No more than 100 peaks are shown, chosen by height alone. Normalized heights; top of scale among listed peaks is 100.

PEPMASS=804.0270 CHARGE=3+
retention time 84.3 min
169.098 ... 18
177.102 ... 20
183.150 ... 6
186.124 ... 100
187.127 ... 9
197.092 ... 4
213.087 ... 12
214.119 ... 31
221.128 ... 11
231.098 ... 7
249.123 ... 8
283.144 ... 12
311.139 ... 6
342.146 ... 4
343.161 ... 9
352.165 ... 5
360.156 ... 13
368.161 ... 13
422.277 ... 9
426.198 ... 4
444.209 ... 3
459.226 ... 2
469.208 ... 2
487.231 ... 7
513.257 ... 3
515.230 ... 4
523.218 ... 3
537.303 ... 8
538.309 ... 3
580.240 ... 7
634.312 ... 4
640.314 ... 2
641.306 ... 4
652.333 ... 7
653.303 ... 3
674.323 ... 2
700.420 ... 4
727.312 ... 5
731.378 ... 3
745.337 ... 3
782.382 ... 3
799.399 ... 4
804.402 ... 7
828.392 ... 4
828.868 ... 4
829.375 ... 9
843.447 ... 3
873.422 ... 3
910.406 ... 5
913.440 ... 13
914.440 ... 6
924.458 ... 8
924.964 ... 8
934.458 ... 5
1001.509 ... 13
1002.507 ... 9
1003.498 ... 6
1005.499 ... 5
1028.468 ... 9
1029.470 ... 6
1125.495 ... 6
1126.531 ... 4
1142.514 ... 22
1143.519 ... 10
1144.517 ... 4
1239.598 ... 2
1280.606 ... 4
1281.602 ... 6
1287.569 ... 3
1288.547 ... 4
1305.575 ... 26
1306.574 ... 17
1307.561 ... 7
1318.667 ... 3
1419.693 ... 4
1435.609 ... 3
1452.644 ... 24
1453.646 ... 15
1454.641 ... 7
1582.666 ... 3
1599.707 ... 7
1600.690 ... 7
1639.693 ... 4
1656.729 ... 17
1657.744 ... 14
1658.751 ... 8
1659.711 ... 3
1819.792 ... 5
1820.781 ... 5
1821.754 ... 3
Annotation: 186.124 -> a2, 214.119 -> b2, 1305.575 -> y10, 1452.644 -> y11, 1142.514 -> y9, 1306.574 -> y10 13C, 1656.729 -> y13, 1453.646 -> y11 13C, 1657.744 -> y13 13C, 368.161 -> int. FYG, 913.440 -> y7, 213.087 -> int. ET-H2O, 283.144 -> int. FY-CO, 221.128 -> int. TF-CO, 1143.519 -> y9 13C, 1028.468 -> y8, 343.161 -> b3, 829.375 -> y13++ 13C, 422.277 -> y3, 187.127 -> a2 13C, 537.303 -> y4, 249.123 -> int. TF, 1658.751 -> y13 13C2, 1454.641 -> y11 13C2, 652.333 -> y5, 231.098 -> int. ET, 1599.707 -> y12, 914.440 -> y7 13C, 1125.495 -> y9-NH3, 1029.470 -> y8 13C, 311.139 -> int. FY, 1819.792 -> y14, 910.406 -> y14++, 1820.781 -> y14 13C, 352.165 -> int. GFF, 828.868 -> y13++, 515.230 -> int. FYGF, 799.399 -> y6, 197.092 -> b2-NH3, 1288.547 -> y10-NH3, 1639.693 -> y13-NH3, 634.312 -> y5-H2O, 426.198 -> b4-H2O, 1144.517 -> y9 13C2, 444.209 -> b4, 538.309 -> y4 13C, 1582.666 -> y12-NH3, 782.382 -> y6-NH3, 1287.569 -> y10-H2O, 1435.609 -> y11-NH3, 469.208 -> int. TFYG
Best hit: NVETFYGFFYNDNFDDFKK 0.99
Modified residues: none
Elemental formula: C115H148N24O34
Precursor error: +0.1 ppm
Explained intensity: 70%
Backbone bonds with an ion: 15 of 18
Protein match: Uncharacterized protein (PF3D7_1459400, Q8IKN7)
Position in protein: 285-303
Order not fixed by the main ion series: N1-V2, F17-K19

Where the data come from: Taxonomy: Plasmodium falciparum 3D7. Formaldehyde cross-linked ring-stage parasites, nuclear chromatin sonicated, anti-HA immunoprecipitation of dCas9-3HA, on-bead trypsin/LysC digestion, C18 StageTip desalting; nanoLC-MS/MS data-dependent label-free on Q Exactive HF-X. Recorded for this sample: strain: 3D7. Digested with trypsin. For these measurements the instrument was Q Exactive HF-X and fragmentation was done by HCD.